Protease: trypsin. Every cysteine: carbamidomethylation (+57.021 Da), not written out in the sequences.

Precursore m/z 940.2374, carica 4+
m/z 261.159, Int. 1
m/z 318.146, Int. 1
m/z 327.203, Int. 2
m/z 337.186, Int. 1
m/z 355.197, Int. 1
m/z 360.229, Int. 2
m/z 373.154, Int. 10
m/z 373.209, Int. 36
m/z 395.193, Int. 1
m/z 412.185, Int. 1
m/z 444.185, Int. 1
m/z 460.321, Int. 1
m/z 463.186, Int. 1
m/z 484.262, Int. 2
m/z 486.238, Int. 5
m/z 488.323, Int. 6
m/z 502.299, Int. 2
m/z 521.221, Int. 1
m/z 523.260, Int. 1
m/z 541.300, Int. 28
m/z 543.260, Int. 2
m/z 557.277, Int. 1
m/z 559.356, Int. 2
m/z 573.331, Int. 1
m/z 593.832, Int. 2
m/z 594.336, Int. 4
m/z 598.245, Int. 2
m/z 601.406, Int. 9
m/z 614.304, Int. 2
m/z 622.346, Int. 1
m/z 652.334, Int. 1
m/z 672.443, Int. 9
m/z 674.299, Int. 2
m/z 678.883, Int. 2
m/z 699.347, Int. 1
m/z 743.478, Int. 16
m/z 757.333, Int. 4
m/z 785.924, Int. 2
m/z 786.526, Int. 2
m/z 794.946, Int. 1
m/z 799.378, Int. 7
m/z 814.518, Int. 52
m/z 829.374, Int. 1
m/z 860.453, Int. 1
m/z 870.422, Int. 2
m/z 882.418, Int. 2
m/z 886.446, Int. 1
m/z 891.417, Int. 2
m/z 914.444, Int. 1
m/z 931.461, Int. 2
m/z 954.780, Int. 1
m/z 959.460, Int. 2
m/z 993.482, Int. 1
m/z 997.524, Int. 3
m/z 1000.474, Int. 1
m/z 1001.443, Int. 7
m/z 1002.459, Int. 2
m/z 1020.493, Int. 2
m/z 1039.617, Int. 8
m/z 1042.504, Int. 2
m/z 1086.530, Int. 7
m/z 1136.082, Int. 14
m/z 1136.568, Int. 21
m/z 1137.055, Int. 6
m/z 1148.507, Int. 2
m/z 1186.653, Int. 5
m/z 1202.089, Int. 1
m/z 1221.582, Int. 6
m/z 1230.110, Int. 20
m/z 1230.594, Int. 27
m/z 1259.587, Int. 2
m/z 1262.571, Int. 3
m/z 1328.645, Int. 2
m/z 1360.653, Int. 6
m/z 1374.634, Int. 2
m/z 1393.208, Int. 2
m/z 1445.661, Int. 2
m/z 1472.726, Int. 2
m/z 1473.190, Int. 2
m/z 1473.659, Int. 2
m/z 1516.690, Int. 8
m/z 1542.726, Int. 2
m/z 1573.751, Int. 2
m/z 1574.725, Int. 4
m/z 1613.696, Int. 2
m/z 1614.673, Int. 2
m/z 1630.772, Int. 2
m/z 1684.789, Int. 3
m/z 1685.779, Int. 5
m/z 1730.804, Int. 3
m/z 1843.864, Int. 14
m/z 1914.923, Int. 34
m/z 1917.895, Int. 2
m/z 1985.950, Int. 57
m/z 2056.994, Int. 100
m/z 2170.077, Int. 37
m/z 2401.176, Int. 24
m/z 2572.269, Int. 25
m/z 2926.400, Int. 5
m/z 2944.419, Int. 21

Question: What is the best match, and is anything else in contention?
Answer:
1) KIFVLAAAPQM(ox)LGMTLAAANRPITNFSDEEPAPEK: near certain, 99%

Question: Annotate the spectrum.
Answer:
261.16	int(IF)
318.15	int(M(ox)LG)
327.20	int(LAAA)
355.20	y3-18
360.23	int(IFV)
373.15	int(PQM(ox))
373.21	y3
395.19	int(EPAP)
486.24	int(PQM(ox)L)
488.32	b4
541.30	y5
543.26	int(PQM(ox)LG)
593.83	b11(2+)
601.41	b5
652.33	y6-18
672.44	b6
674.30	int(PQM(ox)LGM)
678.88	b13(2+)
743.48	b7
785.92	b15-18(2+)
786.53	a8
794.95	b15(2+)
799.38	y7
814.52	b8
993.48	y18(2+)
1001.44	y9
1020.49	y19-17(2+)
1039.62	b10
1136.08	y21(2+)
1148.51	y10
1186.65	b11
1221.58	y23-17(2+)
1230.11	y23(2+)
1262.57	y11
1472.73	y27(2+)
1573.75	y14
1843.86	y16
1914.92	y17
1985.95	y18
2056.99	y19
2170.08	y20
2572.27	y24
2926.40	y27-18
2944.42	y27

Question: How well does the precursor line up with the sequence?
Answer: Calculated m/z 940.2378 implies an error of -0.4 ppm.

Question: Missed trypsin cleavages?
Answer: 1 skipped, after K1.

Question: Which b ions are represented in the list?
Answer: b4, b5, b6, b7, b8, b10, b11, b13 and b15.